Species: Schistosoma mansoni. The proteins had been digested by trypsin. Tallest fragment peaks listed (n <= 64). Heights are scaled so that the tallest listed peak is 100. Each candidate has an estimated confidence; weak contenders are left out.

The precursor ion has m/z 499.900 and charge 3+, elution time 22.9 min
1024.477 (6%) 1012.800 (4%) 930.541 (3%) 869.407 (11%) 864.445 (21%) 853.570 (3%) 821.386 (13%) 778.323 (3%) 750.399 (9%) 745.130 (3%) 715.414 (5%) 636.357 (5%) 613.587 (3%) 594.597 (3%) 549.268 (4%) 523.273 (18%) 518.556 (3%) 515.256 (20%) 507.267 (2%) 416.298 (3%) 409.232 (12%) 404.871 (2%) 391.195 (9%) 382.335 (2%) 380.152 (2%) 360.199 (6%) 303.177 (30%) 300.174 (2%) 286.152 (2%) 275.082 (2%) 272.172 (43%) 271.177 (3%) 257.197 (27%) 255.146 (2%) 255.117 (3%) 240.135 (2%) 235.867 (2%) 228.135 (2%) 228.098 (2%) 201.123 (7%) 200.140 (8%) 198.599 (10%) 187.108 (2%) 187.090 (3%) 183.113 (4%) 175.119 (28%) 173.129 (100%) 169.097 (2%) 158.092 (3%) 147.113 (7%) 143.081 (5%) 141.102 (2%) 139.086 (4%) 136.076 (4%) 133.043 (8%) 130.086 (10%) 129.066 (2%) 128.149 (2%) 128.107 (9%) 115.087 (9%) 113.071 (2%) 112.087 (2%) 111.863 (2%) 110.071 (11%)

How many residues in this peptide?
A total of 13 residues.

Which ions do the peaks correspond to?
| m/z | ion |
|---|---|
| 175.119 | y(1) +R |
| 272.172 | y(2) +P |
| 409.232 | y(3) +H |
| 523.273 | y(4) +N |
| 636.357 | y(5) +L |
| 750.399 | y(6) +N |
| 864.445 | y(7) +N |
| 1024.477 | y(8) +C(cam) |
| 201.123 | b(2) +SI |
| 158.092 | y(1)-17 |
| 255.146 | y(2)-17 |
| 183.113 | b(2)-18 |
| 173.129 | a(2) |
| 200.140 | NL-28 internal |
| 228.135 | NL internal |
| 275.082 | C(cam)N internal |
| 110.071 | imm. H |
| 112.087 | imm. R-17 |
| 133.043 | imm. C(cam) |

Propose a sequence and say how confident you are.
1) SIDGTC(cam)NNLNHPR, 99%

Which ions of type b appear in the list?
b2.